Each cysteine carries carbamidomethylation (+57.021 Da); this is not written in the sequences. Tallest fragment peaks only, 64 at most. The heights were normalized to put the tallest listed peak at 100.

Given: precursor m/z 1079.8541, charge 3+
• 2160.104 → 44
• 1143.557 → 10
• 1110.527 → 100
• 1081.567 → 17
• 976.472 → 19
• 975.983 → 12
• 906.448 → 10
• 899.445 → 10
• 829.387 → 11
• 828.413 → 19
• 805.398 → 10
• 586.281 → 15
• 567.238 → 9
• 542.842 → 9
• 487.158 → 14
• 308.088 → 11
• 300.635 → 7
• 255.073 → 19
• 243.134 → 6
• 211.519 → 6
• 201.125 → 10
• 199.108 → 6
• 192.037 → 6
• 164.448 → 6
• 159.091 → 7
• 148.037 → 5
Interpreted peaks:
y10 1110.527
b2 243.134
b8 828.413
b9 899.445
int(PSSSQV) 586.281
immonium W 159.091
Proposed peptide: IEPSSSQVAEGQTLDLNCVVPGQSHAQVTW - 0.60; alternatively something unlisted - 0.40
Observed mass: 3236.540 Da

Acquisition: Sample from Homo sapiens. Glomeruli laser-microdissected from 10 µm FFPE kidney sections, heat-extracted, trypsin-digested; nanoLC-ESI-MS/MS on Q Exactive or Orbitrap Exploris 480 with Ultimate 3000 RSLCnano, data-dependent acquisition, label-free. Conditions of this sample: material: kidney allograft glomeruli (laser-microdissected, FFPE). The digest was prepared with trypsin.